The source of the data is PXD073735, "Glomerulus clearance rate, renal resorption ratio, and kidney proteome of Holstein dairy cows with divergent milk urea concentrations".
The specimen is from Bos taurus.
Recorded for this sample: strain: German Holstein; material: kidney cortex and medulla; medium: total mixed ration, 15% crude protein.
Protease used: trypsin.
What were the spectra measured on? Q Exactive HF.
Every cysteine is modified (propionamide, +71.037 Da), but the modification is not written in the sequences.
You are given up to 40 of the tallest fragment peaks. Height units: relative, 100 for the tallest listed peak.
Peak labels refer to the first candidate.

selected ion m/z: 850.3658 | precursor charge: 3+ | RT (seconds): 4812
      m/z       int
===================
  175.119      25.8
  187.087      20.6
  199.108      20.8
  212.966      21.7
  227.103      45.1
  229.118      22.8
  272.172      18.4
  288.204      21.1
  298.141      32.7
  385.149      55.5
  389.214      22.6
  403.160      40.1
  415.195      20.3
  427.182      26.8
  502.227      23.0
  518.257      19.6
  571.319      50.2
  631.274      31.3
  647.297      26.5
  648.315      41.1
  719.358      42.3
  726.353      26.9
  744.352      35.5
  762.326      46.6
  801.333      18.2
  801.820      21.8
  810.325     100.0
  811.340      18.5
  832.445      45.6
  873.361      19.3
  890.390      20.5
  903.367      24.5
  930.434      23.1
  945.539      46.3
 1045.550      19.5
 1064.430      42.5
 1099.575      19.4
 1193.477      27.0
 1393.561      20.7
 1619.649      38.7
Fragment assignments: y3 +NQK = 389.214, y4 +E = 518.257, y5 +E = 647.297, y6 +D = 762.326, y7 +Q = 890.390, y8 +C = 1064.430, y9 +E = 1193.477, y11 +AE = 1393.561, y13 +PE = 1619.649, y13++ = 810.325, y14++ +W = 903.367, b3 +DTW = 403.160, b4 +V = 502.227, b5 +E = 631.274, b6 +L = 744.352, b7 +W = 930.434, y7-NH3 = 873.361, y13-H2O++ = 801.333, y13-NH3++ = 801.820, b3-H2O = 385.149, b6-H2O = 726.353, internal PE-CO = 199.108, internal PE = 227.103, internal VE = 229.118, internal PEA = 298.141, internal WVE = 415.195, internal PEAE = 427.182
Possible sequences:
* DTWVELWPEAEECQDEENQK (99%)
Modifications: only the fixed ones
Theoretical neutral mass: 2548.0700 Da
Precursor mass error: +2.2 ppm
Matched intensity: 69%
Cleavages seen: 13 of 19
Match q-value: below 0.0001
From protein: Complement C3 (C3, Q2UVX4)
Taxon: Bos taurus
Order not fixed by the main ion series: D1-W3, P8-E9, A10-E11, N18-K20